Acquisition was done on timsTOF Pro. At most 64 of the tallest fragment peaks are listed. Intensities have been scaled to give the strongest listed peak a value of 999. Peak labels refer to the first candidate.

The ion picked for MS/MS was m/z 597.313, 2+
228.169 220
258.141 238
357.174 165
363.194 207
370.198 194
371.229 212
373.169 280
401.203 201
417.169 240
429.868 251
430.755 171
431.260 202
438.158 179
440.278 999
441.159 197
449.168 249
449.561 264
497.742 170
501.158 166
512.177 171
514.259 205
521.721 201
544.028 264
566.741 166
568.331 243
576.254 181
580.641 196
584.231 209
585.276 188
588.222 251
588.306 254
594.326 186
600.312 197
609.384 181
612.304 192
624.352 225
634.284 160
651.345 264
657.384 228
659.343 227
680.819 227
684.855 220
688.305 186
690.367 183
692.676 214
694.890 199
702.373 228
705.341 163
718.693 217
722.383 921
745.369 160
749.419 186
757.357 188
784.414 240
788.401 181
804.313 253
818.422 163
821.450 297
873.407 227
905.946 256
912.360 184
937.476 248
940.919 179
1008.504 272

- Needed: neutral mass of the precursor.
  The value is 1192.611 Da, the product of (m/z − 1.00728) and 2.

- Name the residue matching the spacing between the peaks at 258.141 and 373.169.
  The spacing comes out at 115.028. That corresponds to aspartate (D), residue mass 115.027.

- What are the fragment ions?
  y4: 431.260
y5: 594.326
y6: 651.345
y7: 722.383
y8: 821.450
b3: 258.141
b4: 373.169
precursor-18^2: 588.306

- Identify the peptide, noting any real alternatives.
  SVADVAGYVGQK
Est. probability: 99%

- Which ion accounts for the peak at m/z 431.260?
  That peak, m/z 431.260, is y4: the last 4 residues (VGQK), charge 1+.

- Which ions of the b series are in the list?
  b3 and b4.